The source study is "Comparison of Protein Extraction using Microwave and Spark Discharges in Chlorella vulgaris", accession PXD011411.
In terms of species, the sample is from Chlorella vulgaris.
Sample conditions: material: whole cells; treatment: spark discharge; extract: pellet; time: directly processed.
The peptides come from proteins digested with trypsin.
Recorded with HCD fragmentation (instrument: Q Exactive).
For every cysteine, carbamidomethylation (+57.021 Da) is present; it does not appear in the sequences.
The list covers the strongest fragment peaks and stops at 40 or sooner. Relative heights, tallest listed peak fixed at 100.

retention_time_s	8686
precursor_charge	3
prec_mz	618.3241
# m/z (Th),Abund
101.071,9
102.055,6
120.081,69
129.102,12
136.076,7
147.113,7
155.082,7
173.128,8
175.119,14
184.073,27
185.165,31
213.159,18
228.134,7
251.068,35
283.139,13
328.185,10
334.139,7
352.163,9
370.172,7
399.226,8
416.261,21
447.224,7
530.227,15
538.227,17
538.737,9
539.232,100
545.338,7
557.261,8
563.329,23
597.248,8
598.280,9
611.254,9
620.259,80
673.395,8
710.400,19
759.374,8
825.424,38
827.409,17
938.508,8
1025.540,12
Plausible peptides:
* LVDAFPGQSIDFFGAIR (medium, 80%)
* LVDAFPGQSIDFFGALR (very low, 20%)
Measured neutral mass: 1851.950 Da
Ions assigned for the leading candidate:
120.081  immonium F
825.424  y7
185.165  a2
563.329  y5
416.261  y4
710.400  y6
213.159  b2
175.119  y1
283.139  int PGQ
1025.540  y9
328.185  b3
101.071  immonium Q
598.280  int PGQSID
352.163  int FFG
399.226  b4
938.508  y8
370.172  int PGQS
334.139  int DAF